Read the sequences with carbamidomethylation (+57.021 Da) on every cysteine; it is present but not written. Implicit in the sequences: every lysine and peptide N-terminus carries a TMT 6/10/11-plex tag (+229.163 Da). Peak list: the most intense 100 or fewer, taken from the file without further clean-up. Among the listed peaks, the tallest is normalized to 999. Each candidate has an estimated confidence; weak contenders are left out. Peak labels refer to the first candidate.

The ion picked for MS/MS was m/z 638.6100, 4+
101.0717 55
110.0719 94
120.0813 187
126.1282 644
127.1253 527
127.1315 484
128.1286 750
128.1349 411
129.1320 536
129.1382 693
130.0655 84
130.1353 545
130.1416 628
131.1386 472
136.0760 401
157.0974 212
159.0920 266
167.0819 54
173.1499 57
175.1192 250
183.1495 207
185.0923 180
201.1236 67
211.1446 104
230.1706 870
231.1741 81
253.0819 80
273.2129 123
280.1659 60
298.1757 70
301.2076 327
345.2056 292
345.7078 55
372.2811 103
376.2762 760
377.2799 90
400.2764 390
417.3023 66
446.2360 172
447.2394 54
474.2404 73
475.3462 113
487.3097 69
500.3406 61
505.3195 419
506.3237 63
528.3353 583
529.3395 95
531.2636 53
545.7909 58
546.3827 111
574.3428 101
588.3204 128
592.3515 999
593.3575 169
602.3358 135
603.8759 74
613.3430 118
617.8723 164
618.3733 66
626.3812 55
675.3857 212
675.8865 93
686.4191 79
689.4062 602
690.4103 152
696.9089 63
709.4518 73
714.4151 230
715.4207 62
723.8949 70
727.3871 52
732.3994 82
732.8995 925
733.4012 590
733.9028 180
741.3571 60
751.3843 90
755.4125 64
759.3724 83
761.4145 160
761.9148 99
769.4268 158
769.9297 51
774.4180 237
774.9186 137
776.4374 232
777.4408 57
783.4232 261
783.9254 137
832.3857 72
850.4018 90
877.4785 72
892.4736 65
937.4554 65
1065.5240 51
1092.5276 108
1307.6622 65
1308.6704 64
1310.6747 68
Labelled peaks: [(101.0717, "immonium Q"), (126.1282, "tag reporter"), (127.1253, "tag reporter"), (127.1315, "tag reporter"), (128.1286, "tag reporter"), (128.1349, "tag reporter"), (129.1320, "tag reporter"), (129.1382, "tag reporter"), (130.1353, "tag reporter"), (130.1416, "tag reporter"), (131.1386, "tag reporter"), (136.0760, "immonium Y"), (157.0974, "internal SP-28"), (159.0920, "immonium W"), (167.0819, "internal SP-18"), (183.1495, "internal PL-28"), (185.0923, "internal SP"), (201.1236, "internal LS"), (211.1446, "internal PL"), (230.1706, "whole tag"), (231.1741, "whole tag isotope"), (273.2129, "a(1)"), (280.1659, "internal PLS-18"), (298.1757, "internal PLS"), (301.2076, "b(1)"), (345.2056, "y(4)^2+"), (345.7078, "y(4)^2+ isotope"), (372.2811, "a(2)"), (376.2762, "y(1)"), (377.2799, "y(1) isotope"), (400.2764, "b(2)"), (487.3097, "y(2)-18"), (500.3406, "a(3)"), (505.3195, "y(2)"), (506.3237, "y(2) isotope"), (528.3353, "b(3)"), (529.3395, "b(3) isotope"), (574.3428, "y(3)-18"), (588.3204, "internal KDD"), (592.3515, "y(3)"), (593.3575, "y(3) isotope"), (613.3430, "y(12)^3+"), (617.8723, "b(6)^2+"), (618.3733, "b(6)^2+ isotope"), (675.3857, "b(7)^2+"), (675.8865, "b(7)^2+ isotope"), (686.4191, "a(4)"), (689.4062, "y(4)"), (690.4103, "y(4) isotope"), (714.4151, "b(4)"), (715.4207, "b(4) isotope"), (723.8949, "b(8)-18^2+"), (732.8995, "b(8)^2+"), (733.4012, "b(8)^2+ isotope"), (733.9028, "b(8)^2+ 2nd isotope"), (751.3843, "internal YKDD"), (774.4180, "b(9)-18^2+"), (774.9186, "b(9)-18^2+ isotope"), (776.4374, "y(5)"), (777.4408, "y(5) isotope"), (783.4232, "b(9)^2+"), (783.9254, "b(9)^2+ isotope"), (877.4785, "b(5)")]
Putative peptide: AVQWYKDDTPLSPSEK
Posterior probability: 99%
Lower-ranked matches: none
Mods: only the fixed ones | Calculated mass: 2550.3938 Da | Precursor error: +6.7 ppm | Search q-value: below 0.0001 | From protein: Obscurin (Obscn, A2AAJ9) | Location: 2930-2945 | Taxon: Mus musculus | Precursor neutral mass: 2550.411 Da | Residues the ladder does not order: P10-L11

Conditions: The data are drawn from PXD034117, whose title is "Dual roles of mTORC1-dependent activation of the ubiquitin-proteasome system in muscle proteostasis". This sample is of Mus musculus origin. The sample: material: skeletal muscle. The protein sample was treated with trypsin for digestion. For these measurements the instrument was Q Exactive HF.